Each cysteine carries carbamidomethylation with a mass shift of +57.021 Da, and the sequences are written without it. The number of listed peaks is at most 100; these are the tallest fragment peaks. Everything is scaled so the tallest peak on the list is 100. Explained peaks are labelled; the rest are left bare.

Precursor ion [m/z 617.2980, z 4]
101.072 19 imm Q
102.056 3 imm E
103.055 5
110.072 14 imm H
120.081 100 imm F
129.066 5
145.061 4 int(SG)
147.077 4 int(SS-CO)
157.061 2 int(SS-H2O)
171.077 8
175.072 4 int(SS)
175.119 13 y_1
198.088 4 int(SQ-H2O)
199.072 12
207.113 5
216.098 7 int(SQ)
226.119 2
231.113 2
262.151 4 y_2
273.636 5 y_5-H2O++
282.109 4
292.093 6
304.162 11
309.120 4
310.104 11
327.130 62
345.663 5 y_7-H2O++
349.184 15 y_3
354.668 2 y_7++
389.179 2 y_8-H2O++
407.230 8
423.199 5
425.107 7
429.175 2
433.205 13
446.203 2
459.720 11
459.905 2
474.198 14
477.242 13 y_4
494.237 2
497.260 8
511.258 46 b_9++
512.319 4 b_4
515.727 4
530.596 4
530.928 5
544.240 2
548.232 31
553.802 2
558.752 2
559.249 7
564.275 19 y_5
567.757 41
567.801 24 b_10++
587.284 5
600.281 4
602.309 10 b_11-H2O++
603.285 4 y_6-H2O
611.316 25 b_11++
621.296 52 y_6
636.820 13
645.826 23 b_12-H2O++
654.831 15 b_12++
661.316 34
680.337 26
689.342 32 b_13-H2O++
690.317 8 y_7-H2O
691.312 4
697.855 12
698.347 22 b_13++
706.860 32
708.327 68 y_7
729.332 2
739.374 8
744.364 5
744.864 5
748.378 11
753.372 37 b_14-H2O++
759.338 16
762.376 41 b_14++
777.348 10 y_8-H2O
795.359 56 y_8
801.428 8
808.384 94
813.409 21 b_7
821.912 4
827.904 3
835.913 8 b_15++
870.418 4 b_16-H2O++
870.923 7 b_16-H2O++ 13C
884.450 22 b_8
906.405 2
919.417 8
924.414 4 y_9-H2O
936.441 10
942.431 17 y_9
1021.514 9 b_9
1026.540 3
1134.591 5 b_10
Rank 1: RLLEGEDAHLSSSQFSSGSQSSR isolated at M+1
P(correct): 90%
Other candidates: n/a
Modified residues: none
Theoretical neutral mass: 2464.1579 Da
Backbone bonds with an ion: 17 of 22
From protein: Keratin, type I cytoskeletal 14 (KRT14, P02533)
Species: Homo sapiens
Residues the ladder does not order: R1-E4, G5-D7

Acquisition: Sample organism: Homo sapiens. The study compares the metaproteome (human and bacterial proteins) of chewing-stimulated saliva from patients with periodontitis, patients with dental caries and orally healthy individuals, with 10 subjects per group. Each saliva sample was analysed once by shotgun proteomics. Sample conditions: material: stimulated saliva; extract: LysC and trypsin digest; method: nano-LC C18 reversed phase, Q Exactive HF, top12 DDA HCD. Digested with trypsin. Method used for fragmentation: HCD.